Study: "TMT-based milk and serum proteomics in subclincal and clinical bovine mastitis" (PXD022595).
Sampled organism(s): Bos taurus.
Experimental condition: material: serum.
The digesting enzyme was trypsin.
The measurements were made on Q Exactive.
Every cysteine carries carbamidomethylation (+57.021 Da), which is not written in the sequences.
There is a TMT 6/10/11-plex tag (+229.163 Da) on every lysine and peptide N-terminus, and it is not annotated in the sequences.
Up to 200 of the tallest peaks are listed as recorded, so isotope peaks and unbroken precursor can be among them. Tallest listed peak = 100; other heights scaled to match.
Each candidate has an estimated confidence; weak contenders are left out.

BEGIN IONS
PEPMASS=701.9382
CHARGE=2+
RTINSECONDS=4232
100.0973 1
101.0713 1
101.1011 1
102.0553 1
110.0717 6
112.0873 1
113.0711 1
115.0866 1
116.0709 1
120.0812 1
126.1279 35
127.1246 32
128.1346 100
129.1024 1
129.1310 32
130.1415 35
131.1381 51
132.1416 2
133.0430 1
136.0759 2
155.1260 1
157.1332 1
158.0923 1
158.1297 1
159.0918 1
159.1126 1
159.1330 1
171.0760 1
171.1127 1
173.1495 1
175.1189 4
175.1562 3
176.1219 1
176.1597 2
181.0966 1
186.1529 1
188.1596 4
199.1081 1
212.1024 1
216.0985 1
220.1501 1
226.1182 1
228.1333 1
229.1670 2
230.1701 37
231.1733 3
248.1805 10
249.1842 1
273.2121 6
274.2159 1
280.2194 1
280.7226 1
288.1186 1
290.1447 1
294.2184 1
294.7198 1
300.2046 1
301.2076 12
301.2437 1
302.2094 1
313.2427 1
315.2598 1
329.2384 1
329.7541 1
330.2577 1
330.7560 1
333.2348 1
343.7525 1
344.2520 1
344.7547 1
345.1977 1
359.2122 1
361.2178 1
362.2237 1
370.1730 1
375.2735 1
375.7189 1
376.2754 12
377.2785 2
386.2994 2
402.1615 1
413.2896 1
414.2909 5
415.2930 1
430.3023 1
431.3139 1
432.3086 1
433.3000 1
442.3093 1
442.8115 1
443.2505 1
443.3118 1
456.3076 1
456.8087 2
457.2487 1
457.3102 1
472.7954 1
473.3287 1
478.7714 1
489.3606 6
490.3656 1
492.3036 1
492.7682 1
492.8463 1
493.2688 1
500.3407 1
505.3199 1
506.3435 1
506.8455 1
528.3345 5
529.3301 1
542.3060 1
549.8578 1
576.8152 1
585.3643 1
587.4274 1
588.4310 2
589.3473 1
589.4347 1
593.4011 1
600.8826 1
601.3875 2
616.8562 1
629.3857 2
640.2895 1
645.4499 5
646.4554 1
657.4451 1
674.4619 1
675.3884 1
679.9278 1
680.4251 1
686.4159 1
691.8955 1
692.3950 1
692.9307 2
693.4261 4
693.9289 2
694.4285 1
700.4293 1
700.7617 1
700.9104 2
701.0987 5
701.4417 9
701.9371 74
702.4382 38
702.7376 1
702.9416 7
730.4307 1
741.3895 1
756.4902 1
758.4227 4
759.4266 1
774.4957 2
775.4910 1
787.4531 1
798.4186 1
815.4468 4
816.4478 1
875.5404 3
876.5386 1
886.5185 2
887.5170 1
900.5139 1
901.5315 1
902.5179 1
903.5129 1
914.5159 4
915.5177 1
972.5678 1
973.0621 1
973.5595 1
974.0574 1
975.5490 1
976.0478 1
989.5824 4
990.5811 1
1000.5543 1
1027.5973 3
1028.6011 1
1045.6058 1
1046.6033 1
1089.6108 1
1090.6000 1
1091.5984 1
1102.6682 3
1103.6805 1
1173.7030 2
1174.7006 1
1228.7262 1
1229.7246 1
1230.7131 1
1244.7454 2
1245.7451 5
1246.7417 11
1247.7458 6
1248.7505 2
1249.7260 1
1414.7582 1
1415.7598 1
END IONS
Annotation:
102.0553	immonium E
126.1279	reporter ion
127.1246	reporter ion
128.1346	reporter ion
129.1310	reporter ion
130.1415	reporter ion
131.1381	reporter ion
132.1416	reporter ion iso1
230.1701	tag ion
231.1733	tag ion iso1
273.2121	a1+
274.2159	a1+ iso1
288.1186	int(TEG)
301.2076	b1+
302.2094	b1+ iso1
376.2754	y1+
377.2785	y1+ iso1
386.2994	a2+
402.1615	int(NTEG)
414.2909	b2+
415.2930	b2+ iso1
489.3606	y2+
490.3656	y2+ iso1
500.3407	a3+
528.3345	b3+
588.4310	y3+
589.4347	y3+ iso1
601.3875	a4+
629.3857	b4+
645.4499	y4+
646.4554	y4+ iso1
692.9307	precursor-H2O++
693.4261	precursor-NH3++
693.9289	precursor-NH3++ iso1
694.4285	precursor-NH3++ iso2
701.9371	precursor++
702.4382	precursor++ iso1
702.9416	precursor++ iso2
730.4307	a5+
758.4227	b5+
759.4266	b5+ iso1
774.4957	y5+
787.4531	a6+
798.4186	b6-NH3+
815.4468	b6+
816.4478	b6+ iso1
875.5404	y6+
876.5386	y6+ iso1
886.5185	a7+
887.5170	a7+ iso1
914.5159	b7+
915.5177	b7+ iso1
989.5824	y7+
990.5811	y7+ iso1
1027.5973	b8+
1028.6011	b8+ iso1
1102.6682	y8+
1103.6805	y8+ iso1
Putative peptide: ALNTEGVLK [high]
Modifications: only the fixed ones
Elemental formula: C57[13C]8H113N13[15N]2O18
Share of listed intensity explained: 77%
Bonds covered: 8 of 8
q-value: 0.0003
Species: Bos taurus
Neutral mass: 1401.862 Da
Residues whose order the peaks leave open: none